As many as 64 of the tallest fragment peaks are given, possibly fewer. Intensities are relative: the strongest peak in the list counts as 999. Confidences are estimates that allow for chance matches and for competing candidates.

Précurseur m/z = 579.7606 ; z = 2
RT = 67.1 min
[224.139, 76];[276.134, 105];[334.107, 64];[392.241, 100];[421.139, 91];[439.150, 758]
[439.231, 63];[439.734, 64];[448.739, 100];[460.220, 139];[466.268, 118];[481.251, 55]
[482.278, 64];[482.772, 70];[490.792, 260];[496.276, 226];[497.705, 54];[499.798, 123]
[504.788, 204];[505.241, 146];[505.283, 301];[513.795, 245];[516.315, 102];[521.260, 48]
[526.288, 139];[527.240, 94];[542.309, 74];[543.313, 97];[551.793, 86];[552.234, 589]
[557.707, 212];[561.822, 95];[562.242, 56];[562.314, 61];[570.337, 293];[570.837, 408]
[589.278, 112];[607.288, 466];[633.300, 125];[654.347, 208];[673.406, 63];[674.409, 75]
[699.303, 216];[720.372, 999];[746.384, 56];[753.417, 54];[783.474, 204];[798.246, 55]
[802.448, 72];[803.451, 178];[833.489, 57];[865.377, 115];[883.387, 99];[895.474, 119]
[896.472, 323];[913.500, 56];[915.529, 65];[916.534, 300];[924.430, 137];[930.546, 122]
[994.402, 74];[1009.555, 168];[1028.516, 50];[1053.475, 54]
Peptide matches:
1. FQPSFLGM(ox)ES | possible, 50%
2. FQPSFIGM(ox)ES | possible, 50%
These differ only by I and L, which have the same mass.
Precursor neutral mass: 1157.507 Da
Labelled peaks (best match):
[224.139, 76] ?;[276.134, 105] b2+;[334.107, 64] internal GM(ox)E;[392.241, 100] ?;[421.139, 91] y4-H2O+;[439.150, 758] y4+
[439.231, 63] ?;[439.734, 64] ?;[448.739, 100] ?;[460.220, 139] b4+;[466.268, 118] ?;[481.251, 55] ?
[482.278, 64] ?;[482.772, 70] ?;[490.792, 260] ?;[496.276, 226] ?;[497.705, 54] ?;[499.798, 123] ?
[504.788, 204] ?;[505.241, 146] ?;[505.283, 301] ?;[513.795, 245] ?;[516.315, 102] ?;[521.260, 48] ?
[526.288, 139] ?;[527.240, 94] ?;[542.309, 74] ?;[543.313, 97] ?;[551.793, 86] ?;[552.234, 589] y5+
[557.707, 212] ?;[561.822, 95] ?;[562.242, 56] ?;[562.314, 61] ?;[570.337, 293] ?;[570.837, 408] ?
[589.278, 112] b5-H2O+;[607.288, 466] b5+;[633.300, 125] ?;[654.347, 208] ?;[673.406, 63] ?;[674.409, 75] ?
[699.303, 216] y6+;[720.372, 999] b6+;[746.384, 56] ?;[753.417, 54] ?;[783.474, 204] ?;[798.246, 55] ?
[802.448, 72] ?;[803.451, 178] ?;[833.489, 57] ?;[865.377, 115] y8-H2O+;[883.387, 99] y8+;[895.474, 119] ?
[896.472, 323] ?;[913.500, 56] ?;[915.529, 65] ?;[916.534, 300] ?;[924.430, 137] b8+;[930.546, 122] ?
[994.402, 74] ?;[1009.555, 168] ?;[1028.516, 50] ?;[1053.475, 54] b9+

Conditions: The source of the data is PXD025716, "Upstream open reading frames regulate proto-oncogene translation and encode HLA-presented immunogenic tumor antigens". The material is from Homo sapiens. Experimental condition: material: CD34-enriched hematopoietic progenitor cells from mobilized blood; clinical group: benign (no hematological malignancy); extract: HLA class I peptides (W6/32 immunoaffinity); method: nano-LC-MS/MS, Orbitrap Fusion Lumos, CID, positive. The peptides were measured without protease digestion. Fragmentation type: CID.